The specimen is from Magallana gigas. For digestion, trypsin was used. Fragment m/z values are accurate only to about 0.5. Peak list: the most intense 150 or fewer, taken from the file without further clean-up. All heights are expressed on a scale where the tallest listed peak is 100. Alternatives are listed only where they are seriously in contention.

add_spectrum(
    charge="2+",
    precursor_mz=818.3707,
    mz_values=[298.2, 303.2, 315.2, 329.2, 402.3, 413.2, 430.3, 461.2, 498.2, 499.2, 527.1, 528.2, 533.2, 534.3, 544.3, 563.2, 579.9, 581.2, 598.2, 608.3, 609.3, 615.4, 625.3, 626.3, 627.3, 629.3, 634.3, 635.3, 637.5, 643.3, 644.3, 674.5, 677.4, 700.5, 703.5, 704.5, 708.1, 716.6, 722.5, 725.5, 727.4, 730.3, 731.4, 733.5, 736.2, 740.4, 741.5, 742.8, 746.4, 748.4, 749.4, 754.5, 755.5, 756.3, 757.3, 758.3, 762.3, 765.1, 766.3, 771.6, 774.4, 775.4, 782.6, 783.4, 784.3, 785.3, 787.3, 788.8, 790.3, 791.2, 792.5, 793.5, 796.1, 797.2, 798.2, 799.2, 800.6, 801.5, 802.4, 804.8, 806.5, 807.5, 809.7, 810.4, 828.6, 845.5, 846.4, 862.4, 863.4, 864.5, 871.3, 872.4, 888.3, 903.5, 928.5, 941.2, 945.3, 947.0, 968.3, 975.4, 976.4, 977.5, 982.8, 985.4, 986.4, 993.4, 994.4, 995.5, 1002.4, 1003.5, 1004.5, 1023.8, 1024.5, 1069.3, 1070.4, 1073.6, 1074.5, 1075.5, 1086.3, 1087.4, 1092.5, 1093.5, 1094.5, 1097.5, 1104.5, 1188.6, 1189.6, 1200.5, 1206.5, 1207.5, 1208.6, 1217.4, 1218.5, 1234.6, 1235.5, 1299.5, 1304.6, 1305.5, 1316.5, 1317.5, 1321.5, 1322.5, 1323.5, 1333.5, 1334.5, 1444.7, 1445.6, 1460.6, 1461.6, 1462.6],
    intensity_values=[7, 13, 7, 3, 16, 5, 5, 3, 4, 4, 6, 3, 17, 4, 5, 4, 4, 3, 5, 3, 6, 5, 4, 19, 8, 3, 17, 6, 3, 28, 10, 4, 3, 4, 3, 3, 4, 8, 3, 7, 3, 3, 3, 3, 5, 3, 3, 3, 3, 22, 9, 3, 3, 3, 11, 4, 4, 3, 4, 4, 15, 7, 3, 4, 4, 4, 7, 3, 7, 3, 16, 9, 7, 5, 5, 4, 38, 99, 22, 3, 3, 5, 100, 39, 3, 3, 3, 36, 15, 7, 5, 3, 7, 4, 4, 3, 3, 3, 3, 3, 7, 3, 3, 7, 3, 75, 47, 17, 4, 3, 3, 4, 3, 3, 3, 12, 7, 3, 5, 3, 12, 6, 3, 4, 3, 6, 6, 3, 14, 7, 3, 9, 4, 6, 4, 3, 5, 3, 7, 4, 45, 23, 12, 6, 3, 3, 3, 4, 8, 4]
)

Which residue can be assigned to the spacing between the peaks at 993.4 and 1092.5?
Taking the difference yields 99.1, in agreement with valine (V), residue mass 99.1.

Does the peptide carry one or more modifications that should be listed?
Negative.

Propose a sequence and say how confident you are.
1) WQDNVMNNTMVQR [99%]

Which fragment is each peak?
m/z 303.2: y2+
m/z 402.3: y3+
m/z 533.2: y4+
m/z 634.3: y5+
m/z 748.4: y6+
m/z 862.4: y7+
m/z 993.4: y8+
m/z 1092.5: y9+
m/z 1206.5: y10+
m/z 1321.5: y11+
m/z 315.2: b2+
m/z 544.3: b4+
m/z 643.3: b5+
m/z 774.4: b6+
m/z 888.3: b7+
m/z 1002.4: b8+
m/z 1333.5: b11+
m/z 1461.6: b12+
m/z 730.3: y6-H2O+
m/z 975.4: y8-H2O+
m/z 976.4: y8-NH3+
m/z 1188.6: y10-H2O+
m/z 1189.6: y10-NH3+
m/z 1304.6: y11-NH3+
m/z 298.2: b2-NH3+
m/z 413.2: b3-NH3+
m/z 527.1: b4-NH3+
m/z 625.3: b5-H2O+
m/z 626.3: b5-NH3+
m/z 756.3: b6-H2O+
m/z 757.3: b6-NH3+
m/z 871.3: b7-NH3+
m/z 1217.4: b10-NH3+
m/z 809.7: parent-H2O++
m/z 528.2: b4-NH3+ isotope
m/z 534.3: y4+ isotope
m/z 627.3: b5-NH3+ isotope
m/z 635.3: y5+ isotope
m/z 644.3: b5+ isotope
m/z 749.4: y6+ isotope
m/z 758.3: b6-NH3+ isotope
m/z 775.4: b6+ isotope
m/z 863.4: y7+ isotope
m/z 872.4: b7-NH3+ isotope
m/z 977.5: y8-NH3+ isotope
m/z 994.4: y8+ isotope
m/z 1003.5: b8+ isotope
m/z 1093.5: y9+ isotope
m/z 1207.5: y10+ isotope
m/z 1218.5: b10-NH3+ isotope
m/z 1322.5: y11+ isotope
m/z 1334.5: b11+ isotope
m/z 1462.6: b12+ isotope

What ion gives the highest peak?
For m/z 809.7, the assignment is parent-H2O++: the whole peptide after loss of water.

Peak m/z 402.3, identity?
The peak at m/z 402.3 is the ion y3+, which here means the last 3 residues (VQR), charge 1+.

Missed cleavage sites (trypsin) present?
No site was missed.